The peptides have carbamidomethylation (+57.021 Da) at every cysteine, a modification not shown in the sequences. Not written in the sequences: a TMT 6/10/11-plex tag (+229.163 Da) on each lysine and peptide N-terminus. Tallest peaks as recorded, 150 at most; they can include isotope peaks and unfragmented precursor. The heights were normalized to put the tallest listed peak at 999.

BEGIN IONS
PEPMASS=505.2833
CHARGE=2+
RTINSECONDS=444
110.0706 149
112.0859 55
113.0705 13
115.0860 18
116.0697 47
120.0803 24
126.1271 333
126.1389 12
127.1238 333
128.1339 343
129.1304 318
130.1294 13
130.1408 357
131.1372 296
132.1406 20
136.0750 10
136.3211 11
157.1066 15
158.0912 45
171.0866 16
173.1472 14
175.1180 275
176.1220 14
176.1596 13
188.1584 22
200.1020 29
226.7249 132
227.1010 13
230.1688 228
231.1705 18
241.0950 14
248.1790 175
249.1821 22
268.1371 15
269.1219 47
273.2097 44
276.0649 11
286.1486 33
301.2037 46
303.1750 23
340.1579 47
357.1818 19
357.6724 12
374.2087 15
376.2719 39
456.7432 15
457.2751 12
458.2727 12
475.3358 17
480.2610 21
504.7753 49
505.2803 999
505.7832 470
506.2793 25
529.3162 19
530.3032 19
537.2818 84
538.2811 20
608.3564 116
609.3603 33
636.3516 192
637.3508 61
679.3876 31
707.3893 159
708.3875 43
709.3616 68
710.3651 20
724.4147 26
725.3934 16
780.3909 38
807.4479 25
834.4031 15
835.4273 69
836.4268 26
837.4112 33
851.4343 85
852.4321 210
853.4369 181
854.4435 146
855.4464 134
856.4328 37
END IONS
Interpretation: SYGVAQR (very high, 98%)
Formula: C41[13C]4H73N12[15N]O13 | Monoisotopic mass: 1008.5555 Da | Matched intensity: 71% | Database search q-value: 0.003 | Residues the ladder does not order: S1-Y2
Assigned peaks: [(175.1180, "y1 +R"), (303.1750, "y2 +Q"), (374.2087, "y3 +A"), (530.3032, "y5 +GV"), (480.2610, "b2 +SY"), (537.2818, "b3 +G"), (636.3516, "b4 +V"), (707.3893, "b5 +A"), (835.4273, "b6 +Q"), (157.1066, "y1-H2O"), (158.0912, "y1-NH3"), (286.1486, "y2-NH3"), (357.1818, "y3-NH3"), (608.3564, "a4"), (679.3876, "a5"), (807.4479, "a6"), (505.2803, "prec²⁺"), (112.0859, "immonium R-NH3"), (136.0750, "immonium Y"), (230.1688, "whole tag"), (126.1271, "reporter ion"), (127.1238, "reporter ion"), (128.1339, "reporter ion"), (129.1304, "reporter ion"), (130.1294, "reporter ion"), (130.1408, "reporter ion"), (131.1372, "reporter ion"), (132.1406, "reporter ion iso1"), (176.1220, "y1 iso1"), (231.1705, "whole tag iso1"), (505.7832, "prec²⁺ iso1"), (506.2793, "prec²⁺ iso2"), (538.2811, "b3 iso1"), (609.3603, "a4 iso1"), (637.3508, "b4 iso1"), (708.3875, "b5 iso1"), (836.4268, "b6 iso1")]

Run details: The biological source of the sample is Arabidopsis thaliana. Conditions of this sample: material: whole seedlings. Protease for the digest: trypsin. Run on Q Exactive, fragmented with HCD.